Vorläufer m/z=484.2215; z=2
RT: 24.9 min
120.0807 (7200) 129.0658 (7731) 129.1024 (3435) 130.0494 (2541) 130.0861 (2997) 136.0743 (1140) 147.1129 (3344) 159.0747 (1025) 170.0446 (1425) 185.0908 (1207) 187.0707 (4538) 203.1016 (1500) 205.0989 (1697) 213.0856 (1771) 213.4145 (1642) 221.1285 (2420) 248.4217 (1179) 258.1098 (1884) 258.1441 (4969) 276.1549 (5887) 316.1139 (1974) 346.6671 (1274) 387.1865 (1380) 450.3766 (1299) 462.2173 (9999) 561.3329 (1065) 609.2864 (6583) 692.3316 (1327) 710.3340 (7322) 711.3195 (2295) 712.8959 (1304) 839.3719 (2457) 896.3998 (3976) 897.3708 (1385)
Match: AGETFGEEK
Certainty: 0.99
Mods: none | Calculated monoisotopic mass: 966.4294 Da | Matched intensity: 79% | Bond coverage: 7 of 8 | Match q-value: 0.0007 | From protein: Phosphoenolpyruvate-protein phosphotransferase (ptsI, P08839)
Annotation:
120.0807 (7200)(Imm-F) 129.0658 (7731)(b2) 129.1024 (3435)(y1-H2O) 130.0494 (2541)(?) 130.0861 (2997)(y1-NH3) 136.0743 (1140)(?) 147.1129 (3344)(y1) 159.0747 (1025)(int(GE-CO)) 170.0446 (1425)(?) 185.0908 (1207)(?) 187.0707 (4538)(int(GE)) 203.1016 (1500)(?) 205.0989 (1697)(int(FG)) 213.0856 (1771)(?) 213.4145 (1642)(?) 221.1285 (2420)(?) 248.4217 (1179)(?) 258.1098 (1884)(b3) 258.1441 (4969)(y2-H2O) 276.1549 (5887)(y2) 316.1139 (1974)(int(GEE)) 346.6671 (1274)(y6-H2O^2) 387.1865 (1380)(y3-H2O) 450.3766 (1299)(?) 462.2173 (9999)(y4) 561.3329 (1065)(?) 609.2864 (6583)(y5) 692.3316 (1327)(y6-H2O) 710.3340 (7322)(y6) 711.3195 (2295)(?) 712.8959 (1304)(?) 839.3719 (2457)(y7) 896.3998 (3976)(y8) 897.3708 (1385)(?)

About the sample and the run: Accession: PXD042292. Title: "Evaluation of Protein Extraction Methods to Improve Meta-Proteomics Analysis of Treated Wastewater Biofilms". The study compares protein extraction methods for metaproteomics of reclaimed water biofilms. Six methods (B-PER, RIPA, PreOmics, SDS, AllPrep, Urea) were tested on a mixed culture of four bacteria, and the best four were then applied to non-chlorinated and chlorinated treated wastewater effluent biofilms. Digest: trypsin. The measurements were made on Q Exactive HF.